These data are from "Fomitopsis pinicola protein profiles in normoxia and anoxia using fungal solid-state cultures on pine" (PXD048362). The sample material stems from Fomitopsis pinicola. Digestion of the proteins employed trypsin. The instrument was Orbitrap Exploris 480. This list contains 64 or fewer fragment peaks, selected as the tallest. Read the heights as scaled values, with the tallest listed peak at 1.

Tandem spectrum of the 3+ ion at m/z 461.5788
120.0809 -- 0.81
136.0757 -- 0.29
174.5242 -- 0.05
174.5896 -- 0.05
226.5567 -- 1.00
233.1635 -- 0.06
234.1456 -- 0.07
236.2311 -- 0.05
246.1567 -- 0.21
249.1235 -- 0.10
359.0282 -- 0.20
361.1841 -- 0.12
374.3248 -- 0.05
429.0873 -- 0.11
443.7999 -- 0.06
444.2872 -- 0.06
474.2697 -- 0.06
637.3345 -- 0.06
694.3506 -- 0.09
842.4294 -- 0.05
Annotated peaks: 120.0809 -> F immonium, 136.0757 -> Y immonium, 246.1567 -> y2, 361.1841 -> y3, 474.2697 -> y4, 637.3345 -> y5, 694.3506 -> y6
Candidate sequences: {"KWNLFGYIDAR": 0.99}
Modified residues: none; Share of listed intensity explained: 46%; Bonds covered: 5 of 10; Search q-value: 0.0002; Protein match: NAD-binding protein (FOMPIDRAFT_50484, S8F9A1)